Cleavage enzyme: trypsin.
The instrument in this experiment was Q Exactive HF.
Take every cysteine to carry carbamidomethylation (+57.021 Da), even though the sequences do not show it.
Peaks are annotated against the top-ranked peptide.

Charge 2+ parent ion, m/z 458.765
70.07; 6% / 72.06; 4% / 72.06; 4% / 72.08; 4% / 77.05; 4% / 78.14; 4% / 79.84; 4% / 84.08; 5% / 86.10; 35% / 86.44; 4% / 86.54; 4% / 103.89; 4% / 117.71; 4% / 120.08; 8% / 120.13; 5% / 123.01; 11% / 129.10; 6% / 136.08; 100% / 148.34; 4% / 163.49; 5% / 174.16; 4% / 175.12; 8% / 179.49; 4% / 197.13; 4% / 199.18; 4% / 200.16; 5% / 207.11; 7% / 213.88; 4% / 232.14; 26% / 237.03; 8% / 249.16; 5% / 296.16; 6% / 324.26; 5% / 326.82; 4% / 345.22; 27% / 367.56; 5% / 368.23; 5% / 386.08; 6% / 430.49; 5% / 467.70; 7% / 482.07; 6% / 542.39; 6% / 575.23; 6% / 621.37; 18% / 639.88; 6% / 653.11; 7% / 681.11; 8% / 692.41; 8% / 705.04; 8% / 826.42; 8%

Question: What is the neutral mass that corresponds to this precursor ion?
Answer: Mass (neutral) 915.515 Da, computed as (m/z − 1.00728) × 2.

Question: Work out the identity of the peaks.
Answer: imm(L/I) (86.10), imm(Y) (136.08), y1 (175.12), a2 (197.13), b2-H2O (207.11), y2 (232.14), b3 (296.16), y3 (345.22), y5 (621.37), y6 (692.41)

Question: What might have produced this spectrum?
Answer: (pyro)-QLAYLLGR (high)

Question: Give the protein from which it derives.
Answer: 26S proteasome non-ATPase regulatory subunit 2 (A0A3Q0KB89), residues 298 to 305; the same sequence is also encoded elsewhere (other genes: 1).

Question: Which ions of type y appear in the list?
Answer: y1, y2, y3, y5 and y6.

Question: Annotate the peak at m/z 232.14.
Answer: The peak at m/z 232.14 belongs to y2, i.e. the last 2 residues (GR), charge 1+.

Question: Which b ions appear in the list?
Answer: b3.